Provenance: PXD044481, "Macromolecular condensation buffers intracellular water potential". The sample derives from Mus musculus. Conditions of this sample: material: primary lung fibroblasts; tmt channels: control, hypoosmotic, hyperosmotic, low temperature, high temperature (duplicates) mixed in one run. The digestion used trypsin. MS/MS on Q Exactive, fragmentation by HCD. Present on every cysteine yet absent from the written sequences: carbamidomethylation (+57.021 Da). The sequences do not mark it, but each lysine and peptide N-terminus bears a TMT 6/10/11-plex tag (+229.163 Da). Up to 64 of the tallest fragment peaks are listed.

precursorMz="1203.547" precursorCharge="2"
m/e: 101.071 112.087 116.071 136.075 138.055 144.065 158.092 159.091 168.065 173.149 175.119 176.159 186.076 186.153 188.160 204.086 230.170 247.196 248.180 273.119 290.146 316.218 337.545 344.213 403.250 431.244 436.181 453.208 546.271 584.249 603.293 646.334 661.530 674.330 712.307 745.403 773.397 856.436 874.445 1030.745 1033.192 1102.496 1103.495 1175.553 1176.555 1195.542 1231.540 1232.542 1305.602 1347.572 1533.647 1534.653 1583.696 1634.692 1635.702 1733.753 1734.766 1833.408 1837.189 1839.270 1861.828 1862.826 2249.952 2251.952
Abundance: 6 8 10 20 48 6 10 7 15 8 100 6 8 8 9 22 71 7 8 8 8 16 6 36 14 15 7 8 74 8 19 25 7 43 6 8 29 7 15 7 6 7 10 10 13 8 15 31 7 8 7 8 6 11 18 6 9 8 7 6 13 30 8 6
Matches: {"NSDGAVTWDEYNIQMYDR": 0.99}
Modifications: only the fixed ones; Molecular formula: C101[13C]4H153N26[15N]O36S; Theoretical neutral mass: 2405.0797 Da; Intensity explained: 61%; Backbone bonds with an ion: 14 of 17; Protein match: Reticulocalbin-2 (Rcn2, Q8BP92); Species: Mus musculus; Observed mass: 2405.079 Da; Order taken from the database: W8-D9, Y11-I13
Explained peaks: y1 175.119; b3 546.271; tag ion 230.170; b5 674.330; b1 344.213; b6 773.397; a5 646.334; imm(Y) 136.075; b4 603.293; a1 316.218; b7 874.445; y9 1231.540; b2 431.244; a2 403.250; b9 M+1 1176.555; b9 1175.553; y1-NH3 158.092; a6 745.403; imm(R-NH3) 112.087; y2-NH3 273.119; y3 453.208; y4 584.249; y2 290.146; y3-NH3 436.181; b7-H2O 856.436; y8 1102.496; imm(W) 159.091; imm(Q) 101.071; y5 712.307